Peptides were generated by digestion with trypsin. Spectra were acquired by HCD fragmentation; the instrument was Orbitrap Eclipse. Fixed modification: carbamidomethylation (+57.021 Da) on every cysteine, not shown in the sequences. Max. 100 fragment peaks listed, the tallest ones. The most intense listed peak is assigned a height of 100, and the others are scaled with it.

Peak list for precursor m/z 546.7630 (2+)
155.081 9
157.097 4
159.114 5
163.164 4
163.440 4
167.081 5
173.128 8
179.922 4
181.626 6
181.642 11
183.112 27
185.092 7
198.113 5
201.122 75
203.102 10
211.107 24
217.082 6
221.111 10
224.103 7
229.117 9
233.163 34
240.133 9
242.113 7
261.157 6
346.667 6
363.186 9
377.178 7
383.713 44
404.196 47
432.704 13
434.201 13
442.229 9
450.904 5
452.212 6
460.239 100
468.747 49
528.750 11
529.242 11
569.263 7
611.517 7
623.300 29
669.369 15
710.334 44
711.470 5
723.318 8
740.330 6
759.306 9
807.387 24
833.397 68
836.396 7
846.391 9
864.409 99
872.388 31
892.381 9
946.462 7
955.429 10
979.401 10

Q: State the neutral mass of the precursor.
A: 1091.511 Da = 2 × (m/z − 1.00728).

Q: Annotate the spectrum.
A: y4 (460.239), y8 (864.409), a2 (201.122), y7^2 (404.196), y6 (710.334), y5 (623.300), y7 (807.387), b2-H2O (211.107), y8^2 (432.704), y3 (363.186), y4-H2O (442.229), int GP (155.081), y8-H2O (846.391), b2 (229.117), int PS (185.092), int GPS (242.113), int GPS-H2O (224.103), b5-H2O (452.212), int SE (217.082), y6-H2O^2 (346.667), int PS-H2O (167.081), int VG (157.097)

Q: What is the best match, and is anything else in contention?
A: EVGPSYPSEK
Chance of being right: 0.99

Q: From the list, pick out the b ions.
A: b2.

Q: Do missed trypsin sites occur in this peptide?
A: No, none.

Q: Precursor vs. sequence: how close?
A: Calculated m/z 546.7640 implies an error of -1.9 ppm.

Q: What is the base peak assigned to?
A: The peak at m/z 460.239 is assigned to y4, which represents the last 4 residues (PSEK), charge 1+.